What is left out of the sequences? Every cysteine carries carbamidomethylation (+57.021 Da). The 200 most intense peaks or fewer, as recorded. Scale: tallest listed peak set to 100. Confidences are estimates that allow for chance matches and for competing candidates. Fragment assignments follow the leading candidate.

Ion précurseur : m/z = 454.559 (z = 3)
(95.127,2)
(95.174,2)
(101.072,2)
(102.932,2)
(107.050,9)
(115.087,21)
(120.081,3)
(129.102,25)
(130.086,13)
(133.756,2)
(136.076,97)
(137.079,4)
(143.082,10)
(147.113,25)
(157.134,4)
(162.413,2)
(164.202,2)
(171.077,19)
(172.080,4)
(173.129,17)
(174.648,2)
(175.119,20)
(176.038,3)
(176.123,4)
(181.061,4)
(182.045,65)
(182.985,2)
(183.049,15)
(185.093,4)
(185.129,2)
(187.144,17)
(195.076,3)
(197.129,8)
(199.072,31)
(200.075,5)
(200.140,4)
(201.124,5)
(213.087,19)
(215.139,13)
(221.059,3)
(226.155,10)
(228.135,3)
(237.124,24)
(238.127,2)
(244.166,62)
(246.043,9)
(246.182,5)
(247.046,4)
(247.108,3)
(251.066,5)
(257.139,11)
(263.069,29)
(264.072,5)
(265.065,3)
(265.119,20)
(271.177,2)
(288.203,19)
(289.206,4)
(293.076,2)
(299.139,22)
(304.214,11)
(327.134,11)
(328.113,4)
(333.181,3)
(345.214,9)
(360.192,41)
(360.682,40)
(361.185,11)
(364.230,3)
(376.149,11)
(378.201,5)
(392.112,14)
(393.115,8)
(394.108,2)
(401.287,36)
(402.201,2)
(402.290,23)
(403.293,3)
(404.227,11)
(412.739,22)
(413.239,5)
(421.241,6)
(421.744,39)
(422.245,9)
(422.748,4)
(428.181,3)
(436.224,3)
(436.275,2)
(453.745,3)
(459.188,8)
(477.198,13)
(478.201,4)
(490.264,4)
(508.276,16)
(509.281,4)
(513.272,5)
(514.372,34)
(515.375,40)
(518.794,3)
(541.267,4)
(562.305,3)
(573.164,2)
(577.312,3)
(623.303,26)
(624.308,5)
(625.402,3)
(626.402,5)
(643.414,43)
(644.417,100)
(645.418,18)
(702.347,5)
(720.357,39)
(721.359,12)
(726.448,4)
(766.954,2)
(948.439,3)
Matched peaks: y1-H2O+ 129.102; y1-NH3+ 130.086; Y immonium 136.076; Y immonium isotope 137.079; y1+ 147.113; a2+ 187.144; b2-H2O+ 197.129; b2+ 215.139; y2-H2O+ 226.155; y2+ 244.166; y3+ 345.214; b3-H2O+ 360.192; y6++ 360.682; y6++ isotope 361.185; internal PDY 376.149; b3+ 378.201; y7-H2O++ 402.201; internal TYY 428.181; internal YTPD 477.198; internal YTPD isotope 478.201; y4-H2O+ 490.264; y4+ 508.276; y4+ isotope 509.281; a4+ 513.272; b4+ 541.267; y5+ 623.303; y5+ isotope 624.308; y6-H2O+ 702.347; y6+ 720.357; y6+ isotope 721.359
Likeliest peptide: LTYYTPDYTPK
Confidence: 99%
Other contenders: none found
PTMs: none
Chemical formula: C65H92N12O20
Explained intensity: 36%
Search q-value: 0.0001
From protein: Ribulose bisphosphate carboxylase large chain (cbbL, P54205)
Protein positions: 17-27
Taxon: Synechocystis sp.
Neutral mass: 1360.655 Da
Likely interfering peptide: DM[Oxidation]EIILR/2 at m/z 453.24, with y1+ 175.119; b2+ 263.069; y2+ 288.203; b3+ 392.112; y3+ 401.287; y4+ 514.372; y5+ 643.414

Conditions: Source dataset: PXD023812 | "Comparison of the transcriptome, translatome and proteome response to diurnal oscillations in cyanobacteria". The sample was sourced from Synechocystis sp. PCC 6803 substr. GT-I. Experimental condition: strain: PCC 6803 substrain GT-I; material: cells; medium: BG-11; setting: turbidostat photobioreactor, artificial day-night light regime, 7% CO2. For digestion, trypsin was used. Spectra were acquired by HCD fragmentation; the instrument was Q Exactive HF.